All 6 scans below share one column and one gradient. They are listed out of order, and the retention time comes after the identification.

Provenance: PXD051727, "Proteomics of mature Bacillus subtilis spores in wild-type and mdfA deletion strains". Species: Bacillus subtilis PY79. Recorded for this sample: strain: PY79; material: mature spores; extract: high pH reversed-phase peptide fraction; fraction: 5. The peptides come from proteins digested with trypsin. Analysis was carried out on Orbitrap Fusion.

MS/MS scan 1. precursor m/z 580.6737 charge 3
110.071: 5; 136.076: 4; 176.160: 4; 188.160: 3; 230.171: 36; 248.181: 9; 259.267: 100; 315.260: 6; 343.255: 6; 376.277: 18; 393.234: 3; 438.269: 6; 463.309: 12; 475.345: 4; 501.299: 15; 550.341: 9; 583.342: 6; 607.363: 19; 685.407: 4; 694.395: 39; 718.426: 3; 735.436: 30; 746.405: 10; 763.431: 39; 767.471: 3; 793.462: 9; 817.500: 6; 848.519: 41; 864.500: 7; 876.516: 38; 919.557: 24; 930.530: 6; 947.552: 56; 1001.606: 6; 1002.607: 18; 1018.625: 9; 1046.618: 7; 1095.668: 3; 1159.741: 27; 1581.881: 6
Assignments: 376.277 (y1 +K[TMT6plex]), 463.309 (y2 +S), 550.341 (y3 +S), 607.363 (y4 +G), 694.395 (y5 +S), 793.462 (y6 +V), 864.500 (y7 +A), 501.299 (b2 +[TMT6plex]-RD), 763.431 (b4 +VY), 876.516 (b5 +I), 947.552 (b6 +A), 1046.618 (b7 +V), 583.342 (b3-NH3), 746.405 (b4-NH3), 930.530 (b6-NH3), 735.436 (a4), 848.519 (a5), 919.557 (a6), 1018.625 (a7), 136.076 (Imm-Y), 230.171 (cleaved tag)
Rank 1: [TMT6plex]-RDVYIAVSGSSK[TMT6plex]
Est. probability: 99%
Retention time: 42.1 min

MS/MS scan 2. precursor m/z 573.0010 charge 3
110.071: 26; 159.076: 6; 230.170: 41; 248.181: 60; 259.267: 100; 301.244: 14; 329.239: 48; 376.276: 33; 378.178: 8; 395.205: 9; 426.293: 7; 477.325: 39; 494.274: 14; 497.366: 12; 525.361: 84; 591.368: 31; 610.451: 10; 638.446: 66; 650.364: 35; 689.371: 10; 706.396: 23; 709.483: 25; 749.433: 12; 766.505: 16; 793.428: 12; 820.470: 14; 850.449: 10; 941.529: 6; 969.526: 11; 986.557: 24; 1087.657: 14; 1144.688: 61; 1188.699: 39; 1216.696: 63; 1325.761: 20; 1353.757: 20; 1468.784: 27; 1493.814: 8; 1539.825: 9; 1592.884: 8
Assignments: 376.276 (y1 +K[TMT6plex]), 477.325 (y2 +T), 591.368 (y3 +N), 706.396 (y4 +N[Deamidated]), 793.428 (y5 +S), 850.449 (y6 +G), 329.239 (b1 +[TMT6plex]-V), 426.293 (b2 +P), 525.361 (b3 +V), 638.446 (b4 +I), 709.483 (b5 +A), 766.505 (b6 +G), 689.371 (y4-NH3), 301.244 (a1), 497.366 (a3), 610.451 (a4), 230.170 (cleaved tag)
Rank 1: [TMT6plex]-VPVIAGTGSN[Deamidated]NTK[TMT6plex]
Est. probability: 90%
Next best: [TMT6plex]-VPVIAGTGSNN[Deamidated]TK[TMT6plex] [10%]
Retention time: 50.2 min

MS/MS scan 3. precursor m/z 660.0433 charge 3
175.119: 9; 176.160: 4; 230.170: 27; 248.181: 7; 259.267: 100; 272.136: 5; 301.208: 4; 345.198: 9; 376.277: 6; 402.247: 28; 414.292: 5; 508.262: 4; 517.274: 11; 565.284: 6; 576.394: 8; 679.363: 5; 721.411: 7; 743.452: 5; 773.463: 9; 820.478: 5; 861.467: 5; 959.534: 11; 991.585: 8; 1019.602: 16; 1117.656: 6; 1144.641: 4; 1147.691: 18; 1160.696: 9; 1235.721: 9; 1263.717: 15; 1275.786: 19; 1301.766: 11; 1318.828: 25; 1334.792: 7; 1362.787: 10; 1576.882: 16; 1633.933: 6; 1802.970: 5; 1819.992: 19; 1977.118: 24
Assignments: 175.119 (y1 +R), 402.247 (y3 +IN), 517.274 (y4 +N[Deamidated]), 959.534 (y8), 1633.933 (y12), 345.198 (b1 +[TMT6plex]-D), 508.262 (b2 +Y), 565.284 (b3 +G), 1019.602 (b5 +PK[TMT6plex]), 1263.717 (b7 +PF), 1362.787 (b8 +V), 1576.882 (b10 +VN[Deamidated]), 272.136 (y2-NH3), 1235.721 (a7), 1334.792 (a8), 230.170 (cleaved tag)
Rank 1: [TMT6plex]-DYGPK[TMT6plex]PFVVN[Deamidated]INR
Est. probability: 99%
Retention time: 59.5 min

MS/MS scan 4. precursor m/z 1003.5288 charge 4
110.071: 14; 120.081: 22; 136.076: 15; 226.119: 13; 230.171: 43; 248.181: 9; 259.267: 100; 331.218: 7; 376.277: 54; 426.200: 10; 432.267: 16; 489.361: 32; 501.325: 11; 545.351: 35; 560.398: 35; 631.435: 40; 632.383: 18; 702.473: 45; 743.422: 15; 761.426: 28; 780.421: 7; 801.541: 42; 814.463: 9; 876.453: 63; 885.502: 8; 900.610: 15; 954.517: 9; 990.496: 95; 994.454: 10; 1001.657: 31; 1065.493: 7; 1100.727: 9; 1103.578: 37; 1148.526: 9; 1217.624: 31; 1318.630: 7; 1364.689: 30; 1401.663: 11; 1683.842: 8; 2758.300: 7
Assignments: 376.277 (y1 +K[TMT6plex]), 489.361 (y2 +I), 560.398 (y3 +A), 631.435 (y4 +A), 702.473 (y5 +A), 801.541 (y6 +V), 900.610 (y7 +V), 1001.657 (y8 +T), 1100.727 (y9 +V), 331.218 (b1 +[TMT6plex]-T), 432.267 (b2 +T), 545.351 (b3 +I), 632.383 (b4 +S), 761.426 (b5 +E), 876.453 (b6 +N[Deamidated]), 990.496 (b7 +N), 1103.578 (b8 +L), 1217.624 (b9 +N), 1364.689 (b10 +F), 743.422 (b5-H2O), 110.071 (Imm-H), 120.081 (Imm-F), 136.076 (Imm-Y), 230.171 (cleaved tag)
Rank 1: [TMT6plex]-TTISEN[Deamidated]NLNFYM[Oxidation]TAAAELLEDHDAVTVVAAAIK[TMT6plex]
Est. probability: 98%
Retention time: 106.0 min

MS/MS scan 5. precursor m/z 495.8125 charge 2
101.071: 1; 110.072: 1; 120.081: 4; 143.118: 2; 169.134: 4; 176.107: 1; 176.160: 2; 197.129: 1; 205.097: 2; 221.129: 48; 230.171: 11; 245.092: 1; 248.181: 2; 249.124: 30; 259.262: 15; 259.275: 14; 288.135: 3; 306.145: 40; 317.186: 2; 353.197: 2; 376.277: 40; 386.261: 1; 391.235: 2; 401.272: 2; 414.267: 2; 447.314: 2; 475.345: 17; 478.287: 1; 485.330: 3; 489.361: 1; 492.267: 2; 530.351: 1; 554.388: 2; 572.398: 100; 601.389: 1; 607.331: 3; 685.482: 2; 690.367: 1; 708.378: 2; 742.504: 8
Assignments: 376.277 (y1 +K[TMT6plex]), 475.345 (y2 +V), 572.398 (y3 +P), 685.482 (y4 +L), 742.504 (y5 +G), 249.124 (b2 +TF), 306.145 (b3 +G), 554.388 (y3-H2O), 288.135 (b3-H2O), 221.129 (a2), 169.134 (int(PV-CO)), 197.129 (int(PV)), 205.097 (int(FG)), 120.081 (Imm-F), 230.171 (cleaved tag)
Rank 1: TFGLPVK[TMT6plex]
Est. probability: 98%
Retention time: 53.3 min

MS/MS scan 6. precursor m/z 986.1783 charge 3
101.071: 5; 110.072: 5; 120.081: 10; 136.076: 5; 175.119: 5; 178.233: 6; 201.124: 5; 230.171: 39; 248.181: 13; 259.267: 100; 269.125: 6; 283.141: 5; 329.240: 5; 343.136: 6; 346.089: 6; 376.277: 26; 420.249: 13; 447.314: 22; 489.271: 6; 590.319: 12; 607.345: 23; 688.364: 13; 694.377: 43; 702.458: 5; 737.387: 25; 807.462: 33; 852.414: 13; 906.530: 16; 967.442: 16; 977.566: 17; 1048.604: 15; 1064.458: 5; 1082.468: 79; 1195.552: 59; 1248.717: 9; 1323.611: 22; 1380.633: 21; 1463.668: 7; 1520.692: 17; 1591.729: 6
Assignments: 376.277 (y1 +K[TMT6plex]), 447.314 (y2 +A), 607.345 (y3 +C[Carbamidomethyl]), 694.377 (y4 +S), 807.462 (y5 +L), 906.530 (y6 +V), 977.566 (y7 +A), 1048.604 (y8 +A), 1248.717 (y10 +SL), 329.240 (b1 +[TMT6plex]-V), 489.271 (b2 +C[Carbamidomethyl]), 590.319 (b3 +T), 737.387 (b4 +F), 852.414 (b5 +N[Deamidated]), 967.442 (b6 +D), 1082.468 (b7 +D), 1195.552 (b8 +I), 1323.611 (b9 +Q), 1380.633 (b10 +G), 1064.458 (b7-H2O), 1463.668 (b11-H2O), 1520.692 (b12-H2O), 1591.729 (b13-H2O), 201.124 (int(SL)), 346.089 (int(N[Deamidated]DD)), 101.071 (Imm-Q), 120.081 (Imm-F), 230.171 (cleaved tag)
Rank 1: [TMT6plex]-VC[Carbamidomethyl]TFN[Deamidated]DDIQGTGAVSLAAVLSC[Carbamidomethyl]AK[TMT6plex]
Est. probability: 99%
Retention time: 98.1 min